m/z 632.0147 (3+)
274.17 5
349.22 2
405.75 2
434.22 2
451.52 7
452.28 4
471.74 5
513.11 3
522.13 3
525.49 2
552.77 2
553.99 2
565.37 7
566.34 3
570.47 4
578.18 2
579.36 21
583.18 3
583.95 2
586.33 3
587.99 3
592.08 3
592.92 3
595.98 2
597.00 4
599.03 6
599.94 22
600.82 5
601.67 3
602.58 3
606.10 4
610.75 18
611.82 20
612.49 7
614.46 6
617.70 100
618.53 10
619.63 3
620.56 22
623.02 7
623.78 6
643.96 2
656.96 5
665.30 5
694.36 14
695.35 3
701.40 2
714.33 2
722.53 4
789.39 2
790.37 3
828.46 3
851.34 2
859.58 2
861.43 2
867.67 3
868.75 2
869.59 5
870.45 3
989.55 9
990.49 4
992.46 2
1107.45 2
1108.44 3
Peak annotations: 694.36 (y3) | 565.37 (y2) | 451.52 (y1) | 471.74 (b6++) | 695.35 (y3 13C) | 566.34 (y2 13C) | 828.46 (b5)
Sequences that fit:
- (tmtpro)-EGHSINTR(cit)ENK(tmtpro)	95%
Modified residues: a TMTpro tag on the N-terminus, citrullination on R8 and a TMTpro tag on K11; Monoisotopic mass: 1893.0201 Da; Mass error: +1.1 ppm; Precursor neutral mass: 1893.022 Da; Order not fixed by the main ion series: E1-I5, T7-R8

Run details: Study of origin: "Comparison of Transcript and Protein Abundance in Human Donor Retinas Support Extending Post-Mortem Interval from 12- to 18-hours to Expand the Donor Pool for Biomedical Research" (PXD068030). Source organism: Homo sapiens. Retina punches were lysed in SDS/TEAB by bead beating and sonication, then S-Trap trypsin digested and TMTpro 16-plex labelled. The mixture was split into 20 online high-pH fractions, then run on low-pH 140-min RP LC on an Orbitrap Eclipse with SPS-MS3. The sample: material: retina (macular punch inferior to fovea); mixed in multiplex: post-mortem interval 12 h and 18 h, 7 donors; fraction: high pH fraction 20% acetonitrile. The digestion used trypsin. Mass spectrometer: Orbitrap Eclipse. Fragmentation method: CID. Fragment tolerance: 0.5 m/z.